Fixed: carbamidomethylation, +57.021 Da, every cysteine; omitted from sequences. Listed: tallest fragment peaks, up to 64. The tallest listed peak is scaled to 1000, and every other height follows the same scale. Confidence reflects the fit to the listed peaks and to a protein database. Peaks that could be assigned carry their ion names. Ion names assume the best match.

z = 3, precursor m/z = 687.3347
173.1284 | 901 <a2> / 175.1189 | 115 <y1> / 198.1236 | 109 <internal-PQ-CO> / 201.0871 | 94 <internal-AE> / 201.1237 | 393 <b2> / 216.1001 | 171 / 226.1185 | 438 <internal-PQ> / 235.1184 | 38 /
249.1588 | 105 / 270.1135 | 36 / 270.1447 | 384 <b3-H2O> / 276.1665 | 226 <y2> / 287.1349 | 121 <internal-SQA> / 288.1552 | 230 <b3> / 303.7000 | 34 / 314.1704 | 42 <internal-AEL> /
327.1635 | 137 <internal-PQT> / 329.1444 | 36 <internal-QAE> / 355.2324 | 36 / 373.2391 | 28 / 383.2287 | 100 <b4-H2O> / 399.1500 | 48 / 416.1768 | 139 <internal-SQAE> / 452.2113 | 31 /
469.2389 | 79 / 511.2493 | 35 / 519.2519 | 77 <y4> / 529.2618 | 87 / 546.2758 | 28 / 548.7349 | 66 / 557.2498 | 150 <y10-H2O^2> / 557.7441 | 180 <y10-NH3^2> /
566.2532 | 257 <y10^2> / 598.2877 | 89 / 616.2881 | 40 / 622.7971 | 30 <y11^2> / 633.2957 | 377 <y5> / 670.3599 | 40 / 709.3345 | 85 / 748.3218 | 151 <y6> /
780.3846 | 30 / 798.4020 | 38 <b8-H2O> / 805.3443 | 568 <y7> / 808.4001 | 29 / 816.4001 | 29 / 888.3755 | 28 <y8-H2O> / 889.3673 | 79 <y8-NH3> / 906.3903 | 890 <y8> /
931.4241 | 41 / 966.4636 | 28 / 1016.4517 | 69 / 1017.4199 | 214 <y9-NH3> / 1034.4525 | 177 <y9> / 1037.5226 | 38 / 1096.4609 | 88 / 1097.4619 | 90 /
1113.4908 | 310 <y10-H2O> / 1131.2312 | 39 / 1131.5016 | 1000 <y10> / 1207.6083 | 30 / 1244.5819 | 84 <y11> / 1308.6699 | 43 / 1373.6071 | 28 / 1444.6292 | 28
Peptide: SLSISQAELPQTGDNNETR (confidence 99%)
Mods: none
Formula: C83H138N26O35
Theoretical neutral mass: 2058.9818 Da
Precursor error: +0.2 ppm
Share of listed intensity explained: 83%
Backbone bonds with an ion: 12 of 18
From protein: Dextranase (dexA, Q54443)
Position in protein: 803-821

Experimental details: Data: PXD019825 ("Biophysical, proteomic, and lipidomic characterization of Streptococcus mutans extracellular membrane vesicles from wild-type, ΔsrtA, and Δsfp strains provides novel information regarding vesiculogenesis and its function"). Species sampled: Streptococcus mutans serotype C. Bligh and Dyer protein extraction, trypsin/Lys-C digestion, nanoLC on C18 with a 260 min gradient, Q Exactive HF Orbitrap, label-free, data-dependent acquisition. Recorded for this sample: material: cytoplasmic membrane; medium: Terleckyj defined medium; genotype: srtA deletion. Cleaved with trypsin. For these measurements the instrument was Q Exactive HF.